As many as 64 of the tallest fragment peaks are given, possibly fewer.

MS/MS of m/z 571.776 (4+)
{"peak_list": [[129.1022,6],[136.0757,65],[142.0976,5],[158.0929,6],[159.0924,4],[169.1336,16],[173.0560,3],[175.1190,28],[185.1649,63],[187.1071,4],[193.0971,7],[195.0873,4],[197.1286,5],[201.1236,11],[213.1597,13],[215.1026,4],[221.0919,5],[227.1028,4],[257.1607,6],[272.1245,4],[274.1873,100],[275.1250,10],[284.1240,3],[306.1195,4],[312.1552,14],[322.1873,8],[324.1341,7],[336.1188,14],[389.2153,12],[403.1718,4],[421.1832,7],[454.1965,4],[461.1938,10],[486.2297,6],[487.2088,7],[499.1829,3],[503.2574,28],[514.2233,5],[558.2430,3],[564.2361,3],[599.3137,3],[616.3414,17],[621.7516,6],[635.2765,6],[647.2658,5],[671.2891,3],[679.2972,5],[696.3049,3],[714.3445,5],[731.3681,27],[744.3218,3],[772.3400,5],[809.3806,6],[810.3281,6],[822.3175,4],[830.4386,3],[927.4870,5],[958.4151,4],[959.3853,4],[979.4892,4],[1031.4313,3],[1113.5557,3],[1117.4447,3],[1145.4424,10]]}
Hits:
* LVDGYYWHHGEPVDLNDVR (prob. 0.99)
PTMs: none | Chemical formula: C104H146N28O31 | Share of listed intensity explained: 78% | Bond coverage: 10 of 18 | Precursor neutral mass: 2283.075 Da | Residues the ladder does not order: L1-V2, D3-H9, G10-E11
Peak assignments: 274.1873 -> y2, 136.0757 -> immonium Y, 185.1649 -> a2, 503.2574 -> y4, 175.1190 -> y1, 731.3681 -> y6, 616.3414 -> y5, 169.1336 -> int(PV-CO), 336.1188 -> int(DGY), 312.1552 -> int(PVD), 213.1597 -> b2, 389.2153 -> y3, 275.1250 -> int(HH), 193.0971 -> int(GY-CO), 421.1832 -> int(HGEP), 487.2088 -> int(YWH), 158.0929 -> y1-NH3, 486.2297 -> y4-NH3, 257.1607 -> y2-NH3, 714.3445 -> y6-NH3, 197.1286 -> int(PV), 221.0919 -> int(GY), 927.4870 -> y8, 679.2972 -> b11++, 195.0873 -> int(HG), 187.1071 -> int(VD-CO), 215.1026 -> int(VD), 159.0924 -> immonium W, 272.1245 -> int(VDG), 227.1028 -> int(EP), 1113.5557 -> y10, 284.1240 -> int(GEP), 499.1829 -> int(DGYY), 830.4386 -> y7, 173.0560 -> int(DG), 599.3137 -> y5-NH3

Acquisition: Sample from Treponema denticola ATCC 35405. Conditions of this sample: strain: ATCC 35405. Digested with trypsin. Run on Q Exactive.